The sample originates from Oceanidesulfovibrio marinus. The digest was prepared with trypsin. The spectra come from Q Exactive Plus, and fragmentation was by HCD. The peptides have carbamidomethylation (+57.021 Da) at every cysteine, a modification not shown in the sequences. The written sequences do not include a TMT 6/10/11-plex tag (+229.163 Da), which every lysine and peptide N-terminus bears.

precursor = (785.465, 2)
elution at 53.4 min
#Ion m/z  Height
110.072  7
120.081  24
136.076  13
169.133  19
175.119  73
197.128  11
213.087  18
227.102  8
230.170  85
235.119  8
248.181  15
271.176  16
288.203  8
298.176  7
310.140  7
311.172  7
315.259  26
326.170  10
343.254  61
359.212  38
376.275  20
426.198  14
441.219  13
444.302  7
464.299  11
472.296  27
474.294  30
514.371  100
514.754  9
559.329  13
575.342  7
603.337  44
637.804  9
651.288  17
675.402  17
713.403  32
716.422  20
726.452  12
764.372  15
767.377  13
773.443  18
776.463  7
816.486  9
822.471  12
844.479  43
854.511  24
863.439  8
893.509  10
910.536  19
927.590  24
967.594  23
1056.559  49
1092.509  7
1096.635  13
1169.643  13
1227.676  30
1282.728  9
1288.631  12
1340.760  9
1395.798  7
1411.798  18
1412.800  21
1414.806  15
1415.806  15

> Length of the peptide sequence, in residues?
12 amino acid residues.

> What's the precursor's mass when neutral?
The calculation (m/z − 1.00728) × 2 returns 1568.915 Da.

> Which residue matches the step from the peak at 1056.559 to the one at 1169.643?
Here the gap is 113.084, a match for leucine or isoleucine (L/I) with its residue mass of 113.084.

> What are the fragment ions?
514.371 y(4); 230.170 intact tag; 175.119 y(1); 343.254 b(1); 1056.559 b(8); 603.337 b(3); 844.479 b(6); 474.294 b(2); 1227.676 y(11); 315.259 a(1); 854.511 y(8); 967.594 y(9); 716.422 b(4); 213.087 int PD; 773.443 b(5); 271.176 y(2)-NH3; 1169.643 b(9); 1096.635 y(10); 726.452 y(6); 326.170 int PDI; 1282.728 b(10); 816.486 a(6); 288.203 y(2); 575.342 a(3); 776.463 prec-H2O++

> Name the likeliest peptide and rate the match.
- LMELGAPDIIIR 99%

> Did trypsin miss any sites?
The peptide contains none.

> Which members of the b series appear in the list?
b1, b2, b3, b4, b5, b6, b8, b9 and b10.

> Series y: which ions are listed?
y1, y2, y4, y6, y8, y9, y10 and y11.